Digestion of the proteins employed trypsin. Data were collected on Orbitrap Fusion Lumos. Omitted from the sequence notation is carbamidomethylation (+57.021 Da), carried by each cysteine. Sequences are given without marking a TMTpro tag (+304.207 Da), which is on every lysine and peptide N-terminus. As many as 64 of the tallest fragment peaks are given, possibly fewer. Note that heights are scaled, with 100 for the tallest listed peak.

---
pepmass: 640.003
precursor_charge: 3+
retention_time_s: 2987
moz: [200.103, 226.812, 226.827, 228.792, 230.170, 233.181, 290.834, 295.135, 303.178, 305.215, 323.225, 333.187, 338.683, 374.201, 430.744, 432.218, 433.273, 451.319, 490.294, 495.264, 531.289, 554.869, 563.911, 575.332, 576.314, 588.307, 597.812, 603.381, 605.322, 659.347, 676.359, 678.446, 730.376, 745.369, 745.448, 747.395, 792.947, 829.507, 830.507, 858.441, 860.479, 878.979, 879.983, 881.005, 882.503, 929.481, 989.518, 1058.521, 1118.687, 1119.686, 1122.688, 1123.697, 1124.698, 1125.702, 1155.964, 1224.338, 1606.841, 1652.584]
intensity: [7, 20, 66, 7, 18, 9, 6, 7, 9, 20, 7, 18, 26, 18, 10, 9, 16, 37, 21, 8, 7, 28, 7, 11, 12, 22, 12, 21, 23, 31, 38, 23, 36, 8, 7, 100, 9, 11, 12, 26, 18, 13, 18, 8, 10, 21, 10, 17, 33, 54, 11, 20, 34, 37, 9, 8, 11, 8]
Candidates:
1. GNEAAIEAQAAGVEQR (prob. 0.99)
Mods: only the fixed ones
Chemical formula: C73[13C]7H133N23[15N]2O29
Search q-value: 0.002
Observed mass: 1916.987 Da
Peak labels:
y2: 303.18
y3: 432.22
y4: 531.29
y5: 588.31
y6: 659.35
y7: 730.38
y8: 858.44
y9: 929.48
y10: 1058.52
b3: 605.32
b4: 676.36
b5: 747.40
b6: 860.48
b7: 989.52
AAG internal: 200.10
whole tag: 305.22